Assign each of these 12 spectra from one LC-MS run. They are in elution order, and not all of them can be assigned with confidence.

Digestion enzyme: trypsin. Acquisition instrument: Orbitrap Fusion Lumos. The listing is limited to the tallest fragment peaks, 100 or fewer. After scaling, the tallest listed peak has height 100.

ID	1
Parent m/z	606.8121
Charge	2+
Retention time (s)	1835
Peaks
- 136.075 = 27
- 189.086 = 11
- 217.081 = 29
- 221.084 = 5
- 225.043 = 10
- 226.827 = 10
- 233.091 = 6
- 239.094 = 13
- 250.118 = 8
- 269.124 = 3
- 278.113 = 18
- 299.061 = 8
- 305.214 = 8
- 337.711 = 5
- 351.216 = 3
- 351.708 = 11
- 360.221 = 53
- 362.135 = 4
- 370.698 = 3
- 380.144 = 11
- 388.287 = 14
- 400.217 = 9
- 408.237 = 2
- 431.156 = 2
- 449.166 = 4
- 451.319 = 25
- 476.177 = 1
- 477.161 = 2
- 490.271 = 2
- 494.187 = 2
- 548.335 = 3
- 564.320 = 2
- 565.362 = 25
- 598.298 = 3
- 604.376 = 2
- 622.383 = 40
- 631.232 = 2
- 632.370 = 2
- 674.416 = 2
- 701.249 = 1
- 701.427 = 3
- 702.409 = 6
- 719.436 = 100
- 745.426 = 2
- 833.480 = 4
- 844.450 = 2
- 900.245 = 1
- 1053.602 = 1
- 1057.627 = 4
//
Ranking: {"SEYNPGNK[TMTpro]": "99%"}
Share of listed intensity explained: 78%
From protein: ABC-type Dipeptide transport protein, periplasmic (dppA, Q6MQU9)
Neutral mass: 1211.610 Da
Marked peaks:
- 136.08: Imm-Y
- 189.09: a2
- 217.08: b2
- 250.12: internal YN-28
- 269.12: internal NPG
- 278.11: internal YN
- 305.21: cleaved tag
- 351.71: y4-17^2+
- 360.22: y4^2+
- 362.14: b3-18
- 380.14: b3
- 451.32: y1
- 476.18: b4-18
- 477.16: b4-17
- 494.19: b4
- 548.34: y2-17
- 565.36: y2
- 598.30: prec-17^2+
- 604.38: y3-18
- 622.38: y3
- 631.23: b6-17
- 701.43: y4-18
- 702.41: y4-17
- 719.44: y4
- 833.48: y5

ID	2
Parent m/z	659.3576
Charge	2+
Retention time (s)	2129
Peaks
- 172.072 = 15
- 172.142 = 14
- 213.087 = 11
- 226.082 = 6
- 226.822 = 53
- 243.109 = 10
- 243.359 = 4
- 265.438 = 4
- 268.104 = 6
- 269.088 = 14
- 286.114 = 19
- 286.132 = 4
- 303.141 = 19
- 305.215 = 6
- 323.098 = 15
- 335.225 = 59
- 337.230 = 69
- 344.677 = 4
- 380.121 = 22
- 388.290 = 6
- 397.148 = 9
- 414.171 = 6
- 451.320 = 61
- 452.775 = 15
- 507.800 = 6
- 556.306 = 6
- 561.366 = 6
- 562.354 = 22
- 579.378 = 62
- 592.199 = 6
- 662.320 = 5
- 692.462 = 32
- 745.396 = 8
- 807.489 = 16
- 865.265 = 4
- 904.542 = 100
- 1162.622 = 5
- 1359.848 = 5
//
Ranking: {"GNNQPDIQK[TMTpro]": "99%"}
Share of listed intensity explained: 57%
Neutral mass: 1316.701 Da
Marked peaks:
- 172.07: b2
- 213.09: internal PD
- 243.11: internal NQ
- 268.10: b3-18
- 269.09: b3-17
- 286.11: b3
- 305.22: cleaved tag
- 397.15: b4-17
- 414.17: b4
- 451.32: y1
- 452.78: y5^2+
- 507.80: y6-18^2+
- 561.37: y2-18
- 562.35: y2-17
- 579.38: y2
- 692.46: y3
- 807.49: y4
- 904.54: y5

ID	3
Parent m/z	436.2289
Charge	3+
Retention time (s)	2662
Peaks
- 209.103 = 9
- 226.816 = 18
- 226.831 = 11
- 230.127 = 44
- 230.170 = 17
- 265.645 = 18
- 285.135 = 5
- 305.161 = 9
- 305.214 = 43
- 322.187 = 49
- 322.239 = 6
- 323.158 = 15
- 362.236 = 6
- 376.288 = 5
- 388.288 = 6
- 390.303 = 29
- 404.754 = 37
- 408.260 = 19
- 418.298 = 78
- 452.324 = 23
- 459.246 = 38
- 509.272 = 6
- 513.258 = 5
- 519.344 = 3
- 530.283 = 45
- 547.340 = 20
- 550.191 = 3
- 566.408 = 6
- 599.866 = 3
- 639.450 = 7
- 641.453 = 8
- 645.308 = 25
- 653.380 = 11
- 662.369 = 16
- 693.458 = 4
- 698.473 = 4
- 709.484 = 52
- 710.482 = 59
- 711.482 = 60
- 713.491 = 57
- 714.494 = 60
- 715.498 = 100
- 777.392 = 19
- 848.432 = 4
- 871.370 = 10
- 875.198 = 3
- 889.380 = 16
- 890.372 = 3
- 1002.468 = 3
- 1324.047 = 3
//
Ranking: {"[TMTpro]-IEDN[Deamidated]AHFR": "99%"}
Share of listed intensity explained: 45%
Neutral mass: 1305.665 Da
Marked peaks:
- 209.10: internal AH
- 230.13: y3^2+
- 265.65: y4^2+
- 285.14: internal HF
- 305.16: y2-17
- 305.21: cleaved tag
- 322.19: y2
- 323.16: y5^2+
- 390.30: a1
- 418.30: b1
- 459.25: y3
- 513.26: y4-17
- 519.34: a2
- 530.28: y4
- 547.34: b2
- 645.31: y5
- 662.37: b3
- 777.39: b4
- 848.43: b5
- 871.37: y7-18
- 889.38: y7

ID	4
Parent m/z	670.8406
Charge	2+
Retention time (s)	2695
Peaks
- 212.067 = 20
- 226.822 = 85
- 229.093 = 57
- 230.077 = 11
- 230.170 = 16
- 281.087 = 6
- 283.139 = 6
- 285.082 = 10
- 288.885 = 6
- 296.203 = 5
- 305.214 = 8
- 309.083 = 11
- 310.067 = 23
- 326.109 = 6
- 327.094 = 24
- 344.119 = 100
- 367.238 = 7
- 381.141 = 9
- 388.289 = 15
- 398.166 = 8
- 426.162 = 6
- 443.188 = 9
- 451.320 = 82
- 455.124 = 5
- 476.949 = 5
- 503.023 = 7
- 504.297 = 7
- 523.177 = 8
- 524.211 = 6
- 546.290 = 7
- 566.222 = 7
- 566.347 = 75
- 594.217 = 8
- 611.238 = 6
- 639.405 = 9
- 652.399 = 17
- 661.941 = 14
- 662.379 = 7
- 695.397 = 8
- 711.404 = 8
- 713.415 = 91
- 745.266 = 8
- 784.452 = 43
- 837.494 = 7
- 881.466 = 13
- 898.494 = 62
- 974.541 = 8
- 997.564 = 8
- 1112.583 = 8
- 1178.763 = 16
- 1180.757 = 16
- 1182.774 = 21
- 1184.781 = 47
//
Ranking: {"NNDVNAFDK[TMTpro]": "99%"}
Share of listed intensity explained: 59%
Neutral mass: 1339.667 Da
Marked peaks:
- 212.07: b2-17
- 229.09: b2
- 230.08: internal ND
- 305.21: cleaved tag
- 326.11: b3-18
- 327.09: b3-17
- 344.12: b3
- 426.16: b4-17
- 443.19: b4
- 451.32: y1
- 566.35: y2
- 611.24: b6-17
- 695.40: y3-18
- 713.42: y3
- 784.45: y4
- 881.47: y5-17
- 898.49: y5
- 997.56: y6
- 1112.58: y7

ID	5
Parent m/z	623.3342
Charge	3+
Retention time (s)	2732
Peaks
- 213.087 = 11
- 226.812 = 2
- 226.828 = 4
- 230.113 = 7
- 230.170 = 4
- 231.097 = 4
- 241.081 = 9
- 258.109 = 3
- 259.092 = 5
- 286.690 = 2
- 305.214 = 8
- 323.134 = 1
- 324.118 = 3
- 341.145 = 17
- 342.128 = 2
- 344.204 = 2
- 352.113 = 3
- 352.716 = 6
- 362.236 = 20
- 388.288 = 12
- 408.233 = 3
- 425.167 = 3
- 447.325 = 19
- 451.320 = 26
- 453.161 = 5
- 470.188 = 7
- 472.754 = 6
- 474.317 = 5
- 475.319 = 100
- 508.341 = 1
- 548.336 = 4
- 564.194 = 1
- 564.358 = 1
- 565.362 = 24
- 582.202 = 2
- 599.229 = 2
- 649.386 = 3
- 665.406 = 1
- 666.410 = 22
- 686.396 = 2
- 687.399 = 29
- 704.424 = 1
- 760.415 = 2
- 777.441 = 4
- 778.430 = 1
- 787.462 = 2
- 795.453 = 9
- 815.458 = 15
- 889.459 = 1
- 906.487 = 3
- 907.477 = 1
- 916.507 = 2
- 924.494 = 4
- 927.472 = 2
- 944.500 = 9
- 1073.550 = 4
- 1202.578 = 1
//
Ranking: {"[TMTpro]-GIPDQEEETNK[TMTpro]": "99%"}
Share of listed intensity explained: 83%
Neutral mass: 1866.981 Da
Marked peaks:
- 213.09: internal PD
- 230.11: internal QE-28
- 231.10: internal ET
- 241.08: internal EE-18
- 258.11: internal QE
- 259.09: internal EE
- 305.21: cleaved tag
- 341.15: internal PDQ
- 362.24: b1
- 447.33: a2
- 451.32: y1
- 470.19: internal PDQE
- 475.32: b2
- 548.34: y2-17
- 565.36: y2
- 599.23: internal PDQEE
- 649.39: y3-17
- 666.41: y3
- 687.40: b4
- 777.44: y4-18
- 778.43: y4-17
- 787.46: a5
- 795.45: y4
- 815.46: b5
- 906.49: y5-18
- 907.48: y5-17
- 916.51: a6
- 924.49: y5
- 927.47: b6-17
- 944.50: b6
- 1073.55: b7
- 1202.58: b8

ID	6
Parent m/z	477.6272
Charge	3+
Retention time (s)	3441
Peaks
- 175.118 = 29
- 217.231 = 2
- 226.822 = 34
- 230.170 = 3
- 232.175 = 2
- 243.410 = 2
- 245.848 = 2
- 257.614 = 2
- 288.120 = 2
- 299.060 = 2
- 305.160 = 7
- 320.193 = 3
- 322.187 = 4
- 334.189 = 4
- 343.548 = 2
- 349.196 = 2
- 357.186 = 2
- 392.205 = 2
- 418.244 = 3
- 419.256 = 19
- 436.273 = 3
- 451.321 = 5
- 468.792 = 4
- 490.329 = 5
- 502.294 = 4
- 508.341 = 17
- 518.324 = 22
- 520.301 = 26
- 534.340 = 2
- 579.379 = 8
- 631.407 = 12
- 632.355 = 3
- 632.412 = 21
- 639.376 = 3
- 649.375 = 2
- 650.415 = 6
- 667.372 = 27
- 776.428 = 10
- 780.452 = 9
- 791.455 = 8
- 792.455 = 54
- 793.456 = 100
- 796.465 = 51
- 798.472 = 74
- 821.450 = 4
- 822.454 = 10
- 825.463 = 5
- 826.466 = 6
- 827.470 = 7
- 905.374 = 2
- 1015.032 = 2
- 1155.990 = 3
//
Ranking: {"[TMTpro]-NTFIAAGK[TMTpro] with an M+1 precursor": "99%"}
Share of listed intensity explained: 20%
From protein: Putative Zn-dependent protease (tldD, Q6MPA1)
Neutral mass: 1429.860 Da (M+1 peak)
Marked peaks:
- 419.26: b1
- 451.32: y1
- 490.33: y2-18
- 502.29: b2-18
- 508.34: y2
- 520.30: b2
- 579.38: y3
- 639.38: a3
- 650.42: y4
- 667.37: b3
- 780.45: b4

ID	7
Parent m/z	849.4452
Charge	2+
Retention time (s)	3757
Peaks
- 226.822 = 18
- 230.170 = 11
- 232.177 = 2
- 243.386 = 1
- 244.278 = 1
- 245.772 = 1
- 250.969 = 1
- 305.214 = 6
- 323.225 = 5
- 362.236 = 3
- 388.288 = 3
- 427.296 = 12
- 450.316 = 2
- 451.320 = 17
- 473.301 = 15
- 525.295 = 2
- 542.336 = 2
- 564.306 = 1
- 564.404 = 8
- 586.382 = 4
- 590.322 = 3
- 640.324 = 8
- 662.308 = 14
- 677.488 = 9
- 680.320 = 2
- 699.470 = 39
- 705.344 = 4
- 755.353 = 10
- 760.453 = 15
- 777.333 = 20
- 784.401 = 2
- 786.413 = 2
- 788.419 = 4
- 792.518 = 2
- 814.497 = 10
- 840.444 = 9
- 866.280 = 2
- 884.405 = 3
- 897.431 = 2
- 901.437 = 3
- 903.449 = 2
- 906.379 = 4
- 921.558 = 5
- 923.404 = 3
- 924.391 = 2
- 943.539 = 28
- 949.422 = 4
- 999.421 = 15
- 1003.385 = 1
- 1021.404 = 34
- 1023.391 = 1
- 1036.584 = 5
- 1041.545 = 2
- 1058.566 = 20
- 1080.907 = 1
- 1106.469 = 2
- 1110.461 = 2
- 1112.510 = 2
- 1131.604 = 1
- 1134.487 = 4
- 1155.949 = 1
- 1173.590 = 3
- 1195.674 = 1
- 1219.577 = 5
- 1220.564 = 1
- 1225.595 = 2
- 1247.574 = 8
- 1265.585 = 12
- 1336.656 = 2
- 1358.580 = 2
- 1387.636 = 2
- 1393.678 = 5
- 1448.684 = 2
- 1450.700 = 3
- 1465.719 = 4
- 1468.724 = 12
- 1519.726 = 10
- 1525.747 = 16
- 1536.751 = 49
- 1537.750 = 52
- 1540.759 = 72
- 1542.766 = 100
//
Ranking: {"[TMTpro]-GYDDEDILK[TMTpro] and a sodium ion in place of a proton (+21.982 Da), position not fixed by the fragments": "90%"}
Neutral mass: 1696.876 Da
Marked peaks:
- 305.21: cleaved tag
- 362.24: b1
- 451.32: y1
- 525.30: b2
- 564.40: y2
- 640.32: b3
- 677.49: y3
- 755.35: b4
- 814.50: y4
- 840.44: prec-18^2+
- 943.54: y5
- 1003.39: b6-18
- 1021.40: b6
- 1041.55: y6-17
- 1058.57: y6
- 1134.49: b7
- 1173.59: y7
- 1219.58: a8
- 1247.57: b8
- 1336.66: y8

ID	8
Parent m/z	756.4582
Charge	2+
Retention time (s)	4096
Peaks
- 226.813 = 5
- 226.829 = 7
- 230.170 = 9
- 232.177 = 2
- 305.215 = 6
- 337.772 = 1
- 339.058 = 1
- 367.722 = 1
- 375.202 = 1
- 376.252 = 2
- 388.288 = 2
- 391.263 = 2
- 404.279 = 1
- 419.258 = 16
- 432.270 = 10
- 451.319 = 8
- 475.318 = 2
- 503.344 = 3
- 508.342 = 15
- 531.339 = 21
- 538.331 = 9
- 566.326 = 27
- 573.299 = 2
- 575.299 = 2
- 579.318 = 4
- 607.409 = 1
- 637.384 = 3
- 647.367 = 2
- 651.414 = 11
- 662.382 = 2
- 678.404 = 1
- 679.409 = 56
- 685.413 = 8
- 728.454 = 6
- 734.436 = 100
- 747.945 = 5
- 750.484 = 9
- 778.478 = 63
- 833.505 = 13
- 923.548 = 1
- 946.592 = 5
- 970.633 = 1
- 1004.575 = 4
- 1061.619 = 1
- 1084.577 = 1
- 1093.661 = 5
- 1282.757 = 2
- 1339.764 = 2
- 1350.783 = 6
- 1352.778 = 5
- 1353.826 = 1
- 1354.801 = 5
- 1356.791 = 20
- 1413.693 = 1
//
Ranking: {"[TMTpro]-NFLVPQ[Deamidated]GK[TMTpro]": "99%"}
Share of listed intensity explained: 72%
Neutral mass: 1510.902 Da
Marked peaks:
- 305.22: cleaved tag
- 367.72: y4^2+
- 391.26: a1
- 419.26: b1
- 451.32: y1
- 508.34: y2
- 538.33: a2
- 566.33: b2
- 637.38: y3
- 651.41: a3
- 662.38: b3-17
- 679.41: b3
- 734.44: y4
- 747.95: prec-17^2+
- 750.48: a4
- 778.48: b4
- 833.51: y5
- 946.59: y6
- 1004.58: b6
- 1093.66: y7

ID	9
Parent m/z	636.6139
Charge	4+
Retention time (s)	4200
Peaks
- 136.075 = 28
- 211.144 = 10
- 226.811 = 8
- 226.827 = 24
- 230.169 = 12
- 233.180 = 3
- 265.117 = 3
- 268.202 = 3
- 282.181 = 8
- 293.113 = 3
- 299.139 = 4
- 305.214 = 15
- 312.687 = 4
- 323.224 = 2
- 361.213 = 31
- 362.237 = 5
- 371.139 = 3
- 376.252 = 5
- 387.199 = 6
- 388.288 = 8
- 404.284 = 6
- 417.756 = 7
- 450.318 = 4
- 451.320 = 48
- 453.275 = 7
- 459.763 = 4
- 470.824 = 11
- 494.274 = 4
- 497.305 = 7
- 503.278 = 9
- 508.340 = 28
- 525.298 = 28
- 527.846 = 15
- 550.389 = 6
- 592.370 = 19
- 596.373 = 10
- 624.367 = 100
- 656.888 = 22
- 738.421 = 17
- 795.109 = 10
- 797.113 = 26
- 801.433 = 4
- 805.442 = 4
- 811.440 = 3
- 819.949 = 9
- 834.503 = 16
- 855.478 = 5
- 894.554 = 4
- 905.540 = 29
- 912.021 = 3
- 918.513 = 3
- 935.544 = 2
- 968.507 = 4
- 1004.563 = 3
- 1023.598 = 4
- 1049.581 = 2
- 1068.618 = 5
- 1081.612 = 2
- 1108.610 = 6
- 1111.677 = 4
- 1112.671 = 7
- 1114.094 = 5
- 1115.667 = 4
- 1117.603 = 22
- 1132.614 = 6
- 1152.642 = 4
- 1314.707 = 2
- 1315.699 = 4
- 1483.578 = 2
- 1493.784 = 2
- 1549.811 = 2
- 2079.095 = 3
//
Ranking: {"[TMTpro]-GYVPLAYYEENK[TMTpro]GK[TMTpro]": "99%"}
Share of listed intensity explained: 59%
From protein: Phosphate-binding protein (pstS, Q6MMH3)
Neutral mass: 2542.426 Da
Marked peaks:
- 136.08: Imm-Y
- 211.14: internal PL
- 265.12: internal YE-28
- 282.18: internal PLA
- 293.11: internal YE
- 305.21: cleaved tag
- 362.24: b1
- 451.32: y1
- 470.82: y3^2+
- 497.31: a2
- 508.34: y2
- 525.30: b2
- 527.85: y4^2+
- 592.37: y5^2+
- 596.37: a3
- 624.37: b3
- 656.89: y6^2+
- 738.42: y7^2+
- 805.44: internal EENK[TMTpro]
- 811.44: y8-17^2+
- 819.95: y8^2+
- 834.50: b5
- 855.48: y9^2+
- 905.54: b6

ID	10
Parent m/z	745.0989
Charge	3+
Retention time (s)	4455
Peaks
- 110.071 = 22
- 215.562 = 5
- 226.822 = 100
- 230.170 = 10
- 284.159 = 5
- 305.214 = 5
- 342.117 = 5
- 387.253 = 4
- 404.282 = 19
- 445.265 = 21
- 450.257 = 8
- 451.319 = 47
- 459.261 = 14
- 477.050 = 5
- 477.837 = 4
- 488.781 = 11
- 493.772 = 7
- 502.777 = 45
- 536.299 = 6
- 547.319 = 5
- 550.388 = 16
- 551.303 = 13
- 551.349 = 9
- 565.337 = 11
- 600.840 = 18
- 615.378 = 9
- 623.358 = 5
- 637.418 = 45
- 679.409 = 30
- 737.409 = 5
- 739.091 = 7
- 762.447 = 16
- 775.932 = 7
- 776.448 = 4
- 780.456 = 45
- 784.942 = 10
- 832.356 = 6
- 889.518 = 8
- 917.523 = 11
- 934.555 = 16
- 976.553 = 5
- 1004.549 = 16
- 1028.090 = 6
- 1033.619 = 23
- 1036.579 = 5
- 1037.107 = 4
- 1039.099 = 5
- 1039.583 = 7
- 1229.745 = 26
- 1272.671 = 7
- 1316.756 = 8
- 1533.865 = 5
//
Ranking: {"[TMTpro]-VFQTHSPVVD[Dehydrated]SISVK[TMTpro]": "50%", "[TMTpro]-VFQTHSPVVDS[Dehydrated]ISVK[TMTpro]": "40%"}
Neutral mass: 2232.275 Da
Marked peaks (first sequence):
- 110.07: Imm-H
- 284.16: internal SPV
- 305.21: cleaved tag
- 404.28: b1
- 450.26: b5-18^2+
- 451.32: y1
- 459.26: b5^2+
- 493.77: b6-18^2+
- 502.78: b6^2+
- 550.39: y2
- 551.30: b7^2+
- 551.35: b2
- 600.84: b8^2+
- 615.38: y9^2+
- 637.42: y3
- 679.41: b3
- 739.09: prec-18^3+
- 762.45: b4-18
- 780.46: b4
- 889.52: a5
- 917.52: b5
- 934.56: y6
- 976.55: a6
- 1004.55: b6
- 1033.62: y7
- 1229.75: y9

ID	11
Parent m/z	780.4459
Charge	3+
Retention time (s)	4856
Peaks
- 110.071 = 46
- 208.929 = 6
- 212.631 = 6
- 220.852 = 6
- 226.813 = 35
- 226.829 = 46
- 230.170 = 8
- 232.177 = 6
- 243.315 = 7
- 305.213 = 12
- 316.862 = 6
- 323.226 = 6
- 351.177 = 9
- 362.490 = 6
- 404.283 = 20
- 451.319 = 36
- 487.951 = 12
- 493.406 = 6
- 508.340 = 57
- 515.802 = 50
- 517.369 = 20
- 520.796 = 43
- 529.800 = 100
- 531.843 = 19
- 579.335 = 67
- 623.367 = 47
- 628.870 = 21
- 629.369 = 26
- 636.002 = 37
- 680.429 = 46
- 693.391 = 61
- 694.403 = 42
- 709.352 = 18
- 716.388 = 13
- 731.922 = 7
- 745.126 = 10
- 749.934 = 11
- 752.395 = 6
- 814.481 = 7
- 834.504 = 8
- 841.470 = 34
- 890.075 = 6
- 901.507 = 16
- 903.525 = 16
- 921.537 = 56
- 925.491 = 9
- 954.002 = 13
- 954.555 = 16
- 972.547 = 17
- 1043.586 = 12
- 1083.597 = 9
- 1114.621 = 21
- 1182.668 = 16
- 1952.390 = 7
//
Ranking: {"[TMTpro]-VLYPGSHVVEIFAN[Deamidated]GK[TMTpro]": "99%"}
Share of listed intensity explained: 65%
From protein: Putative DNA alkylation repair enzyme (Bd1342, Q6MNB7)
Neutral mass: 2338.316 Da
Marked peaks:
- 110.07: Imm-H
- 305.21: cleaved tag
- 404.28: b1
- 451.32: y1
- 508.34: y2
- 517.37: b2
- 520.80: b7-18^2+
- 529.80: b7^2+
- 579.34: b8^2+
- 623.37: y3
- 628.87: b9^2+
- 629.37: b9^2+ iso1
- 680.43: b3
- 693.39: b10^2+
- 694.40: y4
- 749.93: b11^2+
- 834.50: b5
- 841.47: y5
- 903.53: b6-18
- 921.54: b6
- 954.56: y6
- 1083.60: y7
- 1182.67: y8

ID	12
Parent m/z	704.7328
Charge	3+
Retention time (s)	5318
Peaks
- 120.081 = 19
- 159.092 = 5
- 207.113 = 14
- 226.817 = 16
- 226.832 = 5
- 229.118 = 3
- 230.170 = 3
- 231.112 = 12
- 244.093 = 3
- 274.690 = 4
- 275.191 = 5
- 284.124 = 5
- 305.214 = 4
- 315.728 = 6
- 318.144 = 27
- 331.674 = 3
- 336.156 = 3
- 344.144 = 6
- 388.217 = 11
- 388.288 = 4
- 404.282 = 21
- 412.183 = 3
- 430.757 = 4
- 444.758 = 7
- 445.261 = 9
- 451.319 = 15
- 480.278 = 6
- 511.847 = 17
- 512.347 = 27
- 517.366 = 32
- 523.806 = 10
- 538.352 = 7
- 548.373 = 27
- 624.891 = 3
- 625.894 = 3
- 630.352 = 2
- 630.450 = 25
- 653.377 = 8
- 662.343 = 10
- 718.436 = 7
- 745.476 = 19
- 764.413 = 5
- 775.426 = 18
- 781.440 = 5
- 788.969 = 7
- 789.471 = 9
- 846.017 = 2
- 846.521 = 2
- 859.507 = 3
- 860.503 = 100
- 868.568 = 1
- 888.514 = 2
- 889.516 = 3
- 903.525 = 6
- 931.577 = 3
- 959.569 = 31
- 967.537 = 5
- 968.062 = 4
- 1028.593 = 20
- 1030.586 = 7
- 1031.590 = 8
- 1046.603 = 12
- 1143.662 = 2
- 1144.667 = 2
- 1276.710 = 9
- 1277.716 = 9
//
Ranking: {"[TMTpro]-QDNLLAAIWQDSK[TMTpro] with an M+2 precursor": "90%"}
Share of listed intensity explained: 15%
Neutral mass: 2111.177 Da (M+2 peak)
Marked peaks:
- 159.09: Imm-W
- 305.21: cleaved tag
- 451.32: y1
- 538.35: y2
- 653.38: y3
- 662.34: b3
- 764.41: y4-17
- 775.43: b4
- 781.44: y4
- 888.51: b5
- 889.52: b5 iso1
- 1030.59: b7
- 1031.59: b7 iso1
- 1143.66: b8
- 1144.67: b8 iso1